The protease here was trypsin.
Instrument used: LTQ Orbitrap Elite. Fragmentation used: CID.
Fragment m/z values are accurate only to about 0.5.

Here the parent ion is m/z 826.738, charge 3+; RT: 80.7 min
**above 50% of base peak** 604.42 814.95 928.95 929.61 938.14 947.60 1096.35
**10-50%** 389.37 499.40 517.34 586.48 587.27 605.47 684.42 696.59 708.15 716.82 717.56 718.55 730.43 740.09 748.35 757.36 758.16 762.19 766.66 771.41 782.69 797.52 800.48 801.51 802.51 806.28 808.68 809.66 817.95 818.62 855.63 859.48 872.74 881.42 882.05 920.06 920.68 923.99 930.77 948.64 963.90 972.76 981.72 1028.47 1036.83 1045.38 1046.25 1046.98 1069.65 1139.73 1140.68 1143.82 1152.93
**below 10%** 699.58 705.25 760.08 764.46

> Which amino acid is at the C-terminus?
That is arginine (R).

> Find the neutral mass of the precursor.
2477.192 Da = 3 × (m/z − 1.00728).

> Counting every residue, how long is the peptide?
It has 21 residues.

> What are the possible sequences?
{"DNQEDKEPLFDTVDTLTQTLR": 0.99}

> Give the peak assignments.
389.37 y3; 517.34 y4; 708.15 y18^3+ or b12-H2O^2+; 716.82 b12^2+; 730.43 b6; 757.36 b13-H2O^2+; 762.19 y13^2+; 766.66 b13^2+; 814.95 b14-H2O^2+; 859.48 b7; 947.60 y8; 948.64 y8 13C; 981.72 b17^2+; 1069.65 b9; 1096.35 b19^2+

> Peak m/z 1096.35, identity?
The peak at m/z 1096.35 belongs to b19^2+, i.e. the first 19 residues (DNQEDKEPLFDTVDTLTQT), charge 2+.

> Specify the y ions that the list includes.
y3, y4, y8 and y13.